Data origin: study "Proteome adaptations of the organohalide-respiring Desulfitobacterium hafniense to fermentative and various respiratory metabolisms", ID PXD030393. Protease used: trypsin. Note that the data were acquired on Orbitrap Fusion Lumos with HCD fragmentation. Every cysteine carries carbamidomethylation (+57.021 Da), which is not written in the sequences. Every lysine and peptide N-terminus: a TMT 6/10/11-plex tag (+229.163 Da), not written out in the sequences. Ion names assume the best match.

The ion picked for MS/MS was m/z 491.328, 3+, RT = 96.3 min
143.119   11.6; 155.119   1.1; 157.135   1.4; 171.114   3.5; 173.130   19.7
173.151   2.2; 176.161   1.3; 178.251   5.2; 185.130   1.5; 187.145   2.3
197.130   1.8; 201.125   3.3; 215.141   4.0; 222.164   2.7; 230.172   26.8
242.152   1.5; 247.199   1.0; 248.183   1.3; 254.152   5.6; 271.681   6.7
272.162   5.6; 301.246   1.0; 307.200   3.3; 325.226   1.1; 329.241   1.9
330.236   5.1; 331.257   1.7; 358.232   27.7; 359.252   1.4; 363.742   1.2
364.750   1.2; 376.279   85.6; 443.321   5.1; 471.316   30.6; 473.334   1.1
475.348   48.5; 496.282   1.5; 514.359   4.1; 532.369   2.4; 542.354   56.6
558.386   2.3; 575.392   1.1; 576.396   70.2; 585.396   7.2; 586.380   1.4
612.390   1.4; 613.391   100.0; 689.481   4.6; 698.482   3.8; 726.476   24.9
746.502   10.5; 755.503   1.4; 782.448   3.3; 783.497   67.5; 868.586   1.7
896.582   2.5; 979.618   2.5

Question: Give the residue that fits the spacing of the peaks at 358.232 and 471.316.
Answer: The spacing of 113.084 matches leucine or isoleucine (L/I), whose residue mass is 113.084.

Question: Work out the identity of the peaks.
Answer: 376.279 [y1 +K], 475.348 [y2 +V], 576.396 [y3 +T], 689.481 [y4 +I], 746.502 [y5 +G], 358.232 [b1 +Q], 471.316 [b2 +I], 542.354 [b3 +A], 613.391 [b4 +A], 726.476 [b5 +L], 783.497 [b6 +G], 896.582 [b7 +I], 359.252 [y1-NH3], 558.386 [y3-H2O], 364.750 [y5-H2O++], 979.618 [b8-H2O], 330.236 [a1], 443.321 [a2], 514.359 [a3], 585.396 [a4], 698.482 [a5], 755.503 [a6], 868.586 [a7], 143.119 [LG-CO internal], 157.135 [IA-CO internal], 171.114 [LG internal], 173.130 [TV-CO internal], 185.130 [IA internal], 187.145 [IT-CO internal], 197.130 [IT-H2O internal], 201.125 [TV internal], 215.141 [IT internal], 242.152 [ALG internal], 254.152 [GIT-H2O internal], 272.162 [GIT internal], 230.172 [intact tag]

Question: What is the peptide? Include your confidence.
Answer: QIAALGITVK
P(correct): 99%